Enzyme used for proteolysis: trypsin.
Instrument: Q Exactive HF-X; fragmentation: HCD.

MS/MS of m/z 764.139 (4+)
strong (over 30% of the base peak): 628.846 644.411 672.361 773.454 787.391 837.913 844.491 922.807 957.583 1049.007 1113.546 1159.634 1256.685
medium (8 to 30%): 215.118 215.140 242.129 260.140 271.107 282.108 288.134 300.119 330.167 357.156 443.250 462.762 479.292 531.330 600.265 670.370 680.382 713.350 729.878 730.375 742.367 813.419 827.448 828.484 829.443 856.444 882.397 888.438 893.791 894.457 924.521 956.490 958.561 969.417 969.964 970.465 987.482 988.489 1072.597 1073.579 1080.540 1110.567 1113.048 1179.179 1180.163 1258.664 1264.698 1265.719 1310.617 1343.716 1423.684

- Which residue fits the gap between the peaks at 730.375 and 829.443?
  A difference of 99.068 is observed; it matches valine (V), residue mass 99.068.

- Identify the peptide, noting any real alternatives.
  WTSLELVKGTYTTDDSPSDIAEIRLDK
How sure: high, 99%

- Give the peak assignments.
  531.330 (y4); 644.411 (y5); 773.454 (y6); 844.491 (y7); 957.583 (y8); 479.292 (y8++); 1072.597 (y9); 1159.634 (y10); 1256.685 (y11); 628.846 (y11++); 1343.716 (y12); 672.361 (y12++); 729.878 (y13++); 787.391 (y14++); 837.913 (y15++); 888.438 (y16++); 969.964 (y17++); 1113.048 (y20++); 742.367 (y20+++); 922.807 (y25+++); 956.490 (y26+++); 288.134 (b2); 730.375 (b6); 829.443 (b7); 357.156 (b3-H2O); 260.140 (a2); 282.108 (internal DSP-H2O); 300.119 (internal DSP); 330.167 (internal SLE); 443.250 (internal SLEL); 970.465 (y17++ 13C); 1113.546 (y20++ 13C)

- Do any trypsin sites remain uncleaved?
  Missed cleavages: 2; C-terminal to K8 and R24.

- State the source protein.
  E3 ubiquitin-protein ligase MYCBP2 (Mycbp2, Q7TPH6), residues 1790 to 1816.

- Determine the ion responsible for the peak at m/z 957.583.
  The signal at m/z 957.583 is annotated y8: the last 8 residues (IAEIRLDK), charge 1+.

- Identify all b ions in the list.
  b2, b6 and b7.